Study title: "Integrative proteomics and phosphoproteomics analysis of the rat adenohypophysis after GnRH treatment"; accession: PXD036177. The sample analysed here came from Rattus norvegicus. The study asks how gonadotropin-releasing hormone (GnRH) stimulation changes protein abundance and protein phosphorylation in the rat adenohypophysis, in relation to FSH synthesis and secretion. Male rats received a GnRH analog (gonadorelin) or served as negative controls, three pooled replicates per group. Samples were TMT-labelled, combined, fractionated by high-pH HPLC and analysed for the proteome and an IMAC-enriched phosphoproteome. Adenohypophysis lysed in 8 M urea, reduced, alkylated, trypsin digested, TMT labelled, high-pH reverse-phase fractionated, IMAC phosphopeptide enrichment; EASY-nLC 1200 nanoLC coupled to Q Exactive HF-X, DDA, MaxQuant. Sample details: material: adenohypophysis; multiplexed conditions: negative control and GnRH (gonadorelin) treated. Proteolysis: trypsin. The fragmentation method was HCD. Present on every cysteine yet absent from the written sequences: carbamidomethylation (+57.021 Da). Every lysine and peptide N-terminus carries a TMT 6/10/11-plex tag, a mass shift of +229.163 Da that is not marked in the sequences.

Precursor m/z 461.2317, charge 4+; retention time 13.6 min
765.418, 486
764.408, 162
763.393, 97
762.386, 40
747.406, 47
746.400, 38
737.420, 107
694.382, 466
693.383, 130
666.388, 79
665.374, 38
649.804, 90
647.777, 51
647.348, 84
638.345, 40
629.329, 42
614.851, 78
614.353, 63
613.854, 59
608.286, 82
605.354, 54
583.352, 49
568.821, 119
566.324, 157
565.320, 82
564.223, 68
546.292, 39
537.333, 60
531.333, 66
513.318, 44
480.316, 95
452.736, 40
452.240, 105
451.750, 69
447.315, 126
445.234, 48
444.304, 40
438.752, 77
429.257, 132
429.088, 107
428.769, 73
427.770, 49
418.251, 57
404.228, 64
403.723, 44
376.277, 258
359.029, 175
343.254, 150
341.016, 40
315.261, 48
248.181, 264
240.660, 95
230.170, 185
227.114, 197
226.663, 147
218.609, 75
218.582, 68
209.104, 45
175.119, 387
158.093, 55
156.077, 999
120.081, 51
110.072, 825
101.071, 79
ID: IHM[Oxidation]GNCAENTAK, carrying a sodium ion in place of a proton (+21.982 Da) at an undetermined site (weak, 45%)
Neutral mass: 1840.898 Da
Peak labels:
376.277	y1
447.315	y2
608.286	y9++
343.254	b1
480.316	b2
240.660	b2++
647.777	b9++
531.333	y3-NH3
315.261	a1
445.234	precursor-CH4SO++++
110.072	imm. H
230.170	cleaved tag